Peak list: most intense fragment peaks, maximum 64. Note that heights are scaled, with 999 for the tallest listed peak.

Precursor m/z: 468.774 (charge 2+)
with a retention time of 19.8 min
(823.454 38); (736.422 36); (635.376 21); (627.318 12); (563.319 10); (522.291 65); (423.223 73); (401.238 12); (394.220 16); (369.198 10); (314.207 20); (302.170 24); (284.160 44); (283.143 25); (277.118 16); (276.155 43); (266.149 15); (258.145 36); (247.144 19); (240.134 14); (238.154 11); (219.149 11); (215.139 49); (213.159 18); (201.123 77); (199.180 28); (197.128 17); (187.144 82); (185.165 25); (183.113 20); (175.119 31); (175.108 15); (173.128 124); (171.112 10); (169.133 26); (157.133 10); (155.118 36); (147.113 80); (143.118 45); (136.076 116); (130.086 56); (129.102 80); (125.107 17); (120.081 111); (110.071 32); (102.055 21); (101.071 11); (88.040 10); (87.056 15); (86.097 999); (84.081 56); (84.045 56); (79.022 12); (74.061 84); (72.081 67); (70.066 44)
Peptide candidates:
1) LSTIVFEK: 99%
Chemical formula: C44H73N9O13
Cleavages seen: 7 of 7
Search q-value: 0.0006
Species: Coprothermobacter proteolyticus
Precursor neutral mass: 935.533 Da
Order not fixed by the main ion series: none
Marked peaks: imm L/I = 86.097, a2 = 173.128, imm F = 120.081, imm T = 74.061, internal TI-CO = 187.144, y1 = 147.113, y1-H2O = 129.102, b2 = 201.123, y3 = 423.223, imm V = 72.081, y4 = 522.291, y1-NH3 = 130.086, imm K-NH3 = 84.081, imm E-H2O = 84.045, internal TI = 215.139, b3-H2O = 284.160, y2 = 276.155, y7 = 823.454, y2-H2O = 258.145, y6 = 736.422, internal IV-CO = 185.165, b3 = 302.170, y5 = 635.376, imm E = 102.055, internal TIV = 314.207, b2-H2O = 183.113, internal VF = 247.144, internal IV = 213.159, internal TI-H2O = 197.128, internal FE = 277.118, internal STIV = 401.238, internal VF-CO = 219.149

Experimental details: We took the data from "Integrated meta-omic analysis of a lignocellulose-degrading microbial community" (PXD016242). Recorded for this sample: organism: SEM1b microbial consortium (Ruminiclostridium thermocellum, Coprothermobacter proteolyticus, Methanothermobacter thermautotrophicus and others); material: cells from culture; medium: spruce cellulose medium; time: 13 h. For digestion, trypsin was used. The instrument in this experiment was Q Exactive; ions were fragmented by HCD.